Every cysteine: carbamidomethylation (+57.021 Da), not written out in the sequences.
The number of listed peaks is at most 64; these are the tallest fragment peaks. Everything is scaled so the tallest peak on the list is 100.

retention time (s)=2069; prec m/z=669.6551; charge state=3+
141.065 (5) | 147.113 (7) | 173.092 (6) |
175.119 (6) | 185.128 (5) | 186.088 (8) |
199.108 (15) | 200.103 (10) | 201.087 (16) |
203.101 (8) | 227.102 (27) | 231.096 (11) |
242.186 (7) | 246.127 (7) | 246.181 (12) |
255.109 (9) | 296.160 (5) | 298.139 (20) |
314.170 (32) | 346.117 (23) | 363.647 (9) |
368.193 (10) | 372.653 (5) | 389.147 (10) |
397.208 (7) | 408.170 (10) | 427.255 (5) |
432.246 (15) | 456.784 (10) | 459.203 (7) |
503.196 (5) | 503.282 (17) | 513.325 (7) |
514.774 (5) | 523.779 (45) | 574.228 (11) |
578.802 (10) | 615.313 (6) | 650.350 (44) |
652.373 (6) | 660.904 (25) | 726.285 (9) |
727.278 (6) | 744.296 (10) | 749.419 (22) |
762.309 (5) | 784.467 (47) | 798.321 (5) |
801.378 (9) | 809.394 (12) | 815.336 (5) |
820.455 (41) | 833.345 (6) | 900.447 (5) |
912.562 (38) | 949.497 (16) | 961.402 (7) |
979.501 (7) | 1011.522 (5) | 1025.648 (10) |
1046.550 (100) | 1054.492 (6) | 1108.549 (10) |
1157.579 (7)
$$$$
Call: ANCIDSTAQPEAVFAGEVK
Confidence in the match: near certain
Modified residues: only the fixed ones
Chemical formula: C85H135N23O31S
Theoretical neutral mass: 2005.9415 Da
Precursor mass error: +1.0 ppm
Share of listed intensity explained: 60%
Cleavages seen: 15 of 18
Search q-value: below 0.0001
Protein: rRNA 2'-O-methyltransferase fibrillarin (NEZAVI_LOCUS6335, A0A9P0H6B4)
Protein's organism: Nezara viridula
Ion assignments:
* 147.113 = y1
* 173.092 = int(TA)
* 186.088 = b2
* 199.108 = int(PE-CO)
* 200.103 = int(AQ)
* 201.087 = int(EA)
* 227.102 = int(PE)
* 246.181 = y2
* 298.139 = int(PEA)
* 346.117 = b3
* 389.147 = int(CID)
* 397.208 = int(PEAV)
* 432.246 = y4
* 459.203 = b4
* 503.282 = y5
* 514.774 = y10-H2O++
* 523.779 = y10++
* 574.228 = b5
* 578.802 = y11-H2O++
* 615.313 = int(PEAVFA)
* 650.350 = y6
* 744.296 = b7-H2O
* 749.419 = y7
* 762.309 = b7
* 815.336 = b8-H2O
* 820.455 = y8
* 833.345 = b8
* 949.497 = y9
* 961.402 = b9
* 1046.550 = y10
* 1157.579 = y11-NH3

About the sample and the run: The biological material was derived from Nezara viridula. Sample details: material: salivary glands; sex and stage: mature female; extract: soluble protein extract, trypsin digest. enzyme=trypsin. Spectrometer: Q Exactive Plus.